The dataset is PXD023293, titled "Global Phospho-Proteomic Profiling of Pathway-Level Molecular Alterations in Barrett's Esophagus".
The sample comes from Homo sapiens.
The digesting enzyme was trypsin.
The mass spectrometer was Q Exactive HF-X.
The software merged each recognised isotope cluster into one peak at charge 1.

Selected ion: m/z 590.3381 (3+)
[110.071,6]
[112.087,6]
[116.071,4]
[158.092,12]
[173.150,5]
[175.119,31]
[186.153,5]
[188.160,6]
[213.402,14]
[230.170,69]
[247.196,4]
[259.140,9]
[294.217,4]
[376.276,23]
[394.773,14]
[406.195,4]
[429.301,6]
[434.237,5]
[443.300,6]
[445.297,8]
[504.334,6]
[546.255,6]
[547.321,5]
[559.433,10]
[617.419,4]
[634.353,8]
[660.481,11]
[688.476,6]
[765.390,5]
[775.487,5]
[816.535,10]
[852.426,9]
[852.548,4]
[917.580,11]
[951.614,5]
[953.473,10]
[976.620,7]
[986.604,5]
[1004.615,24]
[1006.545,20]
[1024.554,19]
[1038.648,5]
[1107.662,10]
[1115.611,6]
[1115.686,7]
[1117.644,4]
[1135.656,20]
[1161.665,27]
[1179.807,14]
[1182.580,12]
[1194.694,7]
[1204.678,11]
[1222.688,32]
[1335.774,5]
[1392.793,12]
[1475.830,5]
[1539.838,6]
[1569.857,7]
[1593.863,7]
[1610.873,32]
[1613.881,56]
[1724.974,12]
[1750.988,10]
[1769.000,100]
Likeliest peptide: (tmt)-K(tmt)TQTSMSLGTTR [99%]
Intensity explained: 57%
Backbone bonds with an ion: 10 of 11
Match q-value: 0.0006
Measured neutral mass: 1767.992 Da
Order taken from the database: none
Peak annotations:
immonium R-NH3	112.087
y1-NH3+	158.092
y1+	175.119
cleaved tag	230.170
y2-NH3+	259.140
b1++	294.217
y4+	434.237
y5+	547.321
a1+	559.433
y6+	634.353
a2+	660.481
b2+	688.476
y7+	765.390
b3+	816.535
y8+	852.426
b4+	917.580
y9+	953.473
a5+	976.620
b5-H2O+	986.604
b5+	1004.615
a6+	1107.662
b6-H2O+	1117.644
b6+	1135.656
y11+	1182.580
a7+	1194.694
b7-H2O+	1204.678
b7+	1222.688
b8+	1335.774
b9+	1392.793
b10-H2O+	1475.830
parent+	1769.000